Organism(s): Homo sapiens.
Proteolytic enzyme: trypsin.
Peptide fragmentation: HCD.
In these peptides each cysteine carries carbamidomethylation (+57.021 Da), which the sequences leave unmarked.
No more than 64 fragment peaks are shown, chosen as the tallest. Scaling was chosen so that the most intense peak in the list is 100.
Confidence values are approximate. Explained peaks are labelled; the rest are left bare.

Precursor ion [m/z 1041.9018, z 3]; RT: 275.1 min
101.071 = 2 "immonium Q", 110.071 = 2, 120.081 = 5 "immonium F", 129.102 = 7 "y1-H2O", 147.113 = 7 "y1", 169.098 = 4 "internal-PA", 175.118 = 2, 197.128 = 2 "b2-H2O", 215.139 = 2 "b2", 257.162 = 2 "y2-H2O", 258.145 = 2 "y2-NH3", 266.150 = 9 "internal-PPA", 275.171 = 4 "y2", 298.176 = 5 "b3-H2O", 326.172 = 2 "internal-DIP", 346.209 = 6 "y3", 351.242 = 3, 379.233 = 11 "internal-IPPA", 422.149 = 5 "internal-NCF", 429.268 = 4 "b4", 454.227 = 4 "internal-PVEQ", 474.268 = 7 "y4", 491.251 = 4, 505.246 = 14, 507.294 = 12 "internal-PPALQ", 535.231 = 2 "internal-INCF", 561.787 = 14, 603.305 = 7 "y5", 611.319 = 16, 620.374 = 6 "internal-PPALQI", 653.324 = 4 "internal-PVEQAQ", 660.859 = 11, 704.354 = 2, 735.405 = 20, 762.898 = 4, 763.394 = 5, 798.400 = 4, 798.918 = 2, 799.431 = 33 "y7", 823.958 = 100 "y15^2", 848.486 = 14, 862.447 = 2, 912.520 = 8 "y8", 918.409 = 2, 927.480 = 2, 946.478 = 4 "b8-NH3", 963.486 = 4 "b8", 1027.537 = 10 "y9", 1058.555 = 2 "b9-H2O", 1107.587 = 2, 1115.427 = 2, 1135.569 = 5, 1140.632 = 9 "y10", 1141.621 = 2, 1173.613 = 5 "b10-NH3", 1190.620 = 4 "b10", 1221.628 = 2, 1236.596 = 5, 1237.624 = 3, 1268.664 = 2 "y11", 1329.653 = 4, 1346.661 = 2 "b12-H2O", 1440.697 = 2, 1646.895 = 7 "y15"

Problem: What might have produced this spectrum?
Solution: {"ITTIINCFINSSIPPALQIDIPVEQAQK": "near certain, 99%"}

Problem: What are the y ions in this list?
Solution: y1, y2, y3, y4, y5, y7, y8, y9, y10, y11 and y15.